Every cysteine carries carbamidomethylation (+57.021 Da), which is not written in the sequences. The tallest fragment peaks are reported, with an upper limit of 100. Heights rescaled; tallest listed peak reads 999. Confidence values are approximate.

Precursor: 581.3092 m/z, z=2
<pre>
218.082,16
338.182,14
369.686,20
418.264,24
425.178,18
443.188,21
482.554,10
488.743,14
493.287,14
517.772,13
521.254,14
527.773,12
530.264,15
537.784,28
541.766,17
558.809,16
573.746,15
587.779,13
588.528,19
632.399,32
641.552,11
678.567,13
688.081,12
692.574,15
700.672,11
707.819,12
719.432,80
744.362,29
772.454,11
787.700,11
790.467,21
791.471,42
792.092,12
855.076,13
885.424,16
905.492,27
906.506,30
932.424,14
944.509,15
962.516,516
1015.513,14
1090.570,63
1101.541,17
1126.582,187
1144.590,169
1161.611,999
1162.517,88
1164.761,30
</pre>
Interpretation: AQGDASK(+86.04)VTAK, probable
Elemental formula: C48H84N14O19
Calculated mass: 1160.6037 Da
Mass error: +0.1 ppm
Explained intensity: 66%
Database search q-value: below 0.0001
Protein's organism: Mus musculus
Explained peaks:
y4+ 418.264
b5-H2O+ 425.178
b5+ 443.188
y5+ 632.399
y6+ 719.432
b7+ 744.362
y7-H2O+ 772.454
y7+ 790.467
y8+ 905.492
y9-H2O+ 944.509
y9+ 962.516
b10+ 1015.513
y10+ 1090.570
prec+ 1161.611

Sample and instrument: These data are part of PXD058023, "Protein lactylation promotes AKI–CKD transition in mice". Species: Mus musculus. Protease for the digest: trypsin. Instrument = timsTOF Pro. Charge deconvolution was applied to those fragments whose charge was readable.